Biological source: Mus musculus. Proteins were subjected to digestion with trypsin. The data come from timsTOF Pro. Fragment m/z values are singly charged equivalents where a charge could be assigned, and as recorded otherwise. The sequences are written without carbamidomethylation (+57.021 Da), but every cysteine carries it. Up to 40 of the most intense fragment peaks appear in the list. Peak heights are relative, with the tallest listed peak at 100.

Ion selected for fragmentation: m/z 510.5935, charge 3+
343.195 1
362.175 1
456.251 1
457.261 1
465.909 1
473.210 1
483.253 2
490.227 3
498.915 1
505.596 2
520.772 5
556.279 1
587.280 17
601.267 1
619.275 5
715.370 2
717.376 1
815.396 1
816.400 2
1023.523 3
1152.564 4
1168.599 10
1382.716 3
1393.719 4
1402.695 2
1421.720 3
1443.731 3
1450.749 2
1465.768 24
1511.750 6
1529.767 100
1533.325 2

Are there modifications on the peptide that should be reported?
Yes, list oxidation on M1 and hydroxyisobutyrylation on K2.

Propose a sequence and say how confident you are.
M[Oxidation]K[hydroxyisobutyryl]QEPVKPEEGR
Conf.: strong
Other candidates: none close

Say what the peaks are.
1529.767 [p] | 587.280 [y5] | 1168.599 [y10] | 619.275 [b4] | 520.772 [b8 2+] | 1152.564 [b9-NH3] | 1382.716 [y11] | 490.227 [b3] | 1023.523 [b8-NH3] | 715.370 [y6] | 473.210 [b3-NH3] | 456.251 [y8 2+] | 815.396 [b6] | 601.267 [b4-H2O] | 362.175 [b2]

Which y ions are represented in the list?
y5, y6, y8, y10 and y11.